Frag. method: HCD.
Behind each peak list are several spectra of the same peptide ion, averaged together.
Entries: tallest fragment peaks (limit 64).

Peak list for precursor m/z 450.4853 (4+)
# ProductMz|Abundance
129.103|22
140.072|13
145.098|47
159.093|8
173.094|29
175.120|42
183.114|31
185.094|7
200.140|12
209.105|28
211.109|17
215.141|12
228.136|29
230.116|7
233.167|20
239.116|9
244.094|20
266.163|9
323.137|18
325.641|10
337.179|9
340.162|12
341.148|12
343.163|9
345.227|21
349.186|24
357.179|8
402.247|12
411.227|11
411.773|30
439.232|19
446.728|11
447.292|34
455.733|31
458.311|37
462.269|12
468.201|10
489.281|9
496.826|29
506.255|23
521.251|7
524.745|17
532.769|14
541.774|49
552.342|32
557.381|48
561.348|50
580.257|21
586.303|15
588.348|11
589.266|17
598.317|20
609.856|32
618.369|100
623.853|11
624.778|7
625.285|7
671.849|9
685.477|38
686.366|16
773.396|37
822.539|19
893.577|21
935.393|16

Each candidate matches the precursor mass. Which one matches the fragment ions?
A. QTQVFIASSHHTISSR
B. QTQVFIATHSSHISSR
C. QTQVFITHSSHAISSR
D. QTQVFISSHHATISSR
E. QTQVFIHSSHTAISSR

The peptide is QTQVFIATHSSHISSR (B). Matched b and y ion counts: 8 for A, 11 for B, 7 for C, 7 for D and 7 for E.

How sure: confident, 99%
Labelled peaks: {"y10 2+": 541.774, "y1": 175.120, "y7": 773.396, "y8 2+": 455.733, "y3": 349.186, "y9 2+": 506.255, "y11 2+": 598.317, "b4-H2O": 439.232, "y6": 686.366, "b5-H2O": 586.303, "y10-H2O 2+": 532.769, "b3-H2O": 340.162, "y4": 462.269, "b3-NH3": 341.148, "y8-H2O 2+": 446.728, "y12 2+": 671.849, "b2": 230.116}